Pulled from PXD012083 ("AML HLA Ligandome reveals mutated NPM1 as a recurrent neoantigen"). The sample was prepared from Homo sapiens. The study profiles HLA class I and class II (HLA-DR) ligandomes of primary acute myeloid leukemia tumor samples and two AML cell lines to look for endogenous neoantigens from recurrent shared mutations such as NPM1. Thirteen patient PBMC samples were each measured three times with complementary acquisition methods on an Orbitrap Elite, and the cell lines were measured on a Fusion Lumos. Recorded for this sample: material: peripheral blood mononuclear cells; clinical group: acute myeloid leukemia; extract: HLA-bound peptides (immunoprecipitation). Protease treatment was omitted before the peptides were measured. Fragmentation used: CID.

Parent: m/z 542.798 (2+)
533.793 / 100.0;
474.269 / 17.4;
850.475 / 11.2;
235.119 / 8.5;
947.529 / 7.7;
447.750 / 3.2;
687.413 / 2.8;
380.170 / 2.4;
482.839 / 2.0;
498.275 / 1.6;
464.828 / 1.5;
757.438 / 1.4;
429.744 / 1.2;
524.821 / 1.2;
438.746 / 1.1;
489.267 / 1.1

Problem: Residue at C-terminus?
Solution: It is alanine (A).

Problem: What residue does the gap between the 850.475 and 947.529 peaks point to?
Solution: gap=97.054; residue=proline (P); residue mass=97.053

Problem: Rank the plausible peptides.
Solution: HPYQRIVTA
Conf.: firm, 99%

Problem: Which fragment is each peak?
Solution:
235.12	b2
380.17	b3-H2O
438.75	b7-H2O++
447.75	b7++
474.27	y8++
489.27	b8-H2O++
498.28	b8++
533.79	p-H2O++
687.41	y6
757.44	int. PYQRIV
850.48	y7
947.53	y8